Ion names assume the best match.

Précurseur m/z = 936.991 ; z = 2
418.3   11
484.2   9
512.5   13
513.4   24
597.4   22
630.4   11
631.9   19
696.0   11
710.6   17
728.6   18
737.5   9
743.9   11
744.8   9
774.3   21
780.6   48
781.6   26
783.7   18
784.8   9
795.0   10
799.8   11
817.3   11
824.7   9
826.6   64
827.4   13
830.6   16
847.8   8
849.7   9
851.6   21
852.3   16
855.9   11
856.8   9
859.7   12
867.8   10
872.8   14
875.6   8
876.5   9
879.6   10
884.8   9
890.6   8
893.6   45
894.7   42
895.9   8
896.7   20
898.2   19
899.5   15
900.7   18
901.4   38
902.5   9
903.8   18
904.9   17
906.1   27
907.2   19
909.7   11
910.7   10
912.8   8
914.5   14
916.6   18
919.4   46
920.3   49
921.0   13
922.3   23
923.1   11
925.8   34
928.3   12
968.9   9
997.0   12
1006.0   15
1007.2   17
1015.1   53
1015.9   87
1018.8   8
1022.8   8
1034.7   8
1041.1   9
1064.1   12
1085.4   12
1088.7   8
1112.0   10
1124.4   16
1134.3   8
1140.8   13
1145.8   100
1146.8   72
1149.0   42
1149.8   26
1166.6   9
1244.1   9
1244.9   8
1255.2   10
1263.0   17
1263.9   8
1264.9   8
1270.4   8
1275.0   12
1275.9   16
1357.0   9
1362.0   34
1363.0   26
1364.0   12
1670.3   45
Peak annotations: [(418.3, "y3"), (512.5, "b5"), (630.4, "y5"), (710.6, "b7-H2O"), (728.6, "b7"), (901.4, "y8 or y16++"), (928.3, "prec-H2O++"), (1145.8, "y10"), (1146.8, "y10 M+1"), (1275.0, "y11"), (1357.0, "b13"), (1362.0, "y12"), (1363.0, "y12 M+1")]
Interpretation: ADVLISEPM[Oxidation]GTLLVNER (secure)
Formula: C80H137N21O28S
Share of listed intensity explained: 19%
Bonds covered: 6 of 16
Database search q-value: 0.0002
Neutral mass: 1871.967 Da
Stretches of unproven order: A1-I5, P8-L12, N15-R17

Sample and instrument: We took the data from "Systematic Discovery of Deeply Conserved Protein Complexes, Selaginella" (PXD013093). The sample derives from Selaginella moellendorffii. Sample details: run type: fraction series; material: green tissue; extract: native protein extract, size exclusion chromatography; fraction: SEC fraction 12. Protein digestion was performed with trypsin. Run on Orbitrap Fusion Lumos. The fragment scans are low resolution (about ±0.5 m/z).